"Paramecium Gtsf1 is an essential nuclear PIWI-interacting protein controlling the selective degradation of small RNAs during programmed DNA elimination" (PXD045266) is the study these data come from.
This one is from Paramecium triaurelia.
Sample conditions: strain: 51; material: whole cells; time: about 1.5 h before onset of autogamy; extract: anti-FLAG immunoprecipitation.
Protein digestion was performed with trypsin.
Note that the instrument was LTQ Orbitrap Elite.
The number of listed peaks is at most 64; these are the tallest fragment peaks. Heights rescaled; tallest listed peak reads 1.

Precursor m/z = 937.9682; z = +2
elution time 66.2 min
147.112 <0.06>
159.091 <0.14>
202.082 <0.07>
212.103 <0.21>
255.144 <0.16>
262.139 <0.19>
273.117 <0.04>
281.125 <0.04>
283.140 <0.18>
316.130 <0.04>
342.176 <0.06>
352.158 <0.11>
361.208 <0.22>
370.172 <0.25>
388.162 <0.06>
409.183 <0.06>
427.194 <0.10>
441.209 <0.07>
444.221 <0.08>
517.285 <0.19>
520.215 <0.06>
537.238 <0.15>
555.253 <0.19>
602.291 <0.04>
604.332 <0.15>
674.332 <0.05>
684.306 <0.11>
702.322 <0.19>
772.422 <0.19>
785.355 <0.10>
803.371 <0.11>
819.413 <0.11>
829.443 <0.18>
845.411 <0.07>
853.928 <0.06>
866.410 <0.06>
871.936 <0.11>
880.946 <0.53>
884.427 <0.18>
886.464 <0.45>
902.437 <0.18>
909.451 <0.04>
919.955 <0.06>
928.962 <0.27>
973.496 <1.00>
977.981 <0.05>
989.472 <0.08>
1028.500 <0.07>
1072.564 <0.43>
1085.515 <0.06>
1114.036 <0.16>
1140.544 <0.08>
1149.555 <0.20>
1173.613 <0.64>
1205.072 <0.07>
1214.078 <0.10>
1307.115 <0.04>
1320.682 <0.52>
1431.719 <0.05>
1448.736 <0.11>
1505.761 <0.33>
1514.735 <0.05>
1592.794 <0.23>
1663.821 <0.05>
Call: GGPASGQFTVSGGPASGVVDK
Estimated probability: 0.99
Could also be: n/a
Elemental formula: C80H127N23O29; Theoretical neutral mass: 1873.9170 Da; Error: +2.6 ppm; Backbone bonds with an ion: 17 of 20; Source protein: Uncharacterized protein (POCTA_138.1.T0090058, A0A8S1SCR8); Location: 7539-7559; Neutral mass: 1873.922 Da; Residues the ladder does not order: P14-A15, S16-V18
Labelled peaks:
147.112 <0.06> [y_1]
159.091 <0.14> [?]
202.082 <0.07> [internal-SGG]
212.103 <0.21> [b_3]
255.144 <0.16> [a_4]
262.139 <0.19> [y_2]
273.117 <0.04> [internal-SGQ]
281.125 <0.04> [?]
283.140 <0.18> [b_4]
316.130 <0.04> [?]
342.176 <0.06> [a_5]
352.158 <0.11> [b_5-H2O]
361.208 <0.22> [y_3]
370.172 <0.25> [b_5]
388.162 <0.06> [?]
409.183 <0.06> [b_6-H2O]
427.194 <0.10> [b_6]
441.209 <0.07> [internal-PASGQ]
444.221 <0.08> [?]
517.285 <0.19> [?]
520.215 <0.06> [?]
537.238 <0.15> [b_7-H2O]
555.253 <0.19> [b_7]
602.291 <0.04> [?]
604.332 <0.15> [y_6]
674.332 <0.05> [?]
684.306 <0.11> [b_8-H2O]
702.322 <0.19> [b_8]
772.422 <0.19> [y_8]
785.355 <0.10> [b_9-H2O]
803.371 <0.11> [b_9]
819.413 <0.11> [?]
829.443 <0.18> [y_9]
845.411 <0.07> [?]
853.928 <0.06> [?]
866.410 <0.06> [?]
871.936 <0.11> [y_19-H2O^2]
880.946 <0.53> [y_19^2]
884.427 <0.18> [b_10-H2O]
886.464 <0.45> [y_10]
902.437 <0.18> [b_10]
909.451 <0.04> [y_20^2]
919.955 <0.06> [?]
928.962 <0.27> [parent-H2O^2]
973.496 <1.00> [y_11]
977.981 <0.05> [?]
989.472 <0.08> [b_11]
1028.500 <0.07> [?]
1072.564 <0.43> [y_12]
1085.515 <0.06> [?]
1114.036 <0.16> [?]
1140.544 <0.08> [?]
1149.555 <0.20> [?]
1173.613 <0.64> [y_13]
1205.072 <0.07> [?]
1214.078 <0.10> [?]
1307.115 <0.04> [?]
1320.682 <0.52> [y_14]
1431.719 <0.05> [y_15-NH3]
1448.736 <0.11> [y_15]
1505.761 <0.33> [y_16]
1514.735 <0.05> [b_18]
1592.794 <0.23> [y_17]
1663.821 <0.05> [y_18]